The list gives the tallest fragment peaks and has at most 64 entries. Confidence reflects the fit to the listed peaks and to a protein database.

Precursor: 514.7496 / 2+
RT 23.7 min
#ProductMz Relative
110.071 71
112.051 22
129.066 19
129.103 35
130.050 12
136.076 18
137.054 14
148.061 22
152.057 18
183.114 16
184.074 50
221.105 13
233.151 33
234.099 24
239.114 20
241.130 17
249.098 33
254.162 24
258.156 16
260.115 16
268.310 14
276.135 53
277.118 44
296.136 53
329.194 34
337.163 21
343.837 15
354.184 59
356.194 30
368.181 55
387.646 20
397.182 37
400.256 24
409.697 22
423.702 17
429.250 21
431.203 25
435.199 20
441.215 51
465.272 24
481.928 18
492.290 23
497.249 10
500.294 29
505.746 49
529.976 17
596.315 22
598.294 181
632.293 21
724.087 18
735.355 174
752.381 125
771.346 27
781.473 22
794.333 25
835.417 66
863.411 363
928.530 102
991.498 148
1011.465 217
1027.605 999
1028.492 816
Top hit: TRAPGDHQF - 98%
Modifications: none; Calculated mass: 1027.4835 Da; Mass error: +1.1 ppm; Intensity explained: 44%; Bonds covered: 5 of 8; Protein match: DENN domain-containing protein 3 (DENND3, A2RUS2); Species: Homo sapiens; Order not shown by the fragments: T1-R2, P4-D6
Marked peaks:
prec+: 1028.492
b8+: 863.411
b6+: 598.294
b7+: 735.355
immonium H: 110.071
a8+: 835.417
b7++: 368.181
y2-H2O+: 276.135
prec-H2O++: 505.746
y2-NH3+: 277.118
b3+: 329.194
y7+: 771.346
y3+: 431.203
b8-NH3++: 423.702
b2-NH3+: 241.130
b2+: 258.156

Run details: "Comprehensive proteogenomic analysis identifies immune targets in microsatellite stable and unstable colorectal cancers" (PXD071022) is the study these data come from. The sample originates from Homo sapiens. Enzyme: none (no digestion step). The measurements were made on Orbitrap Ascend.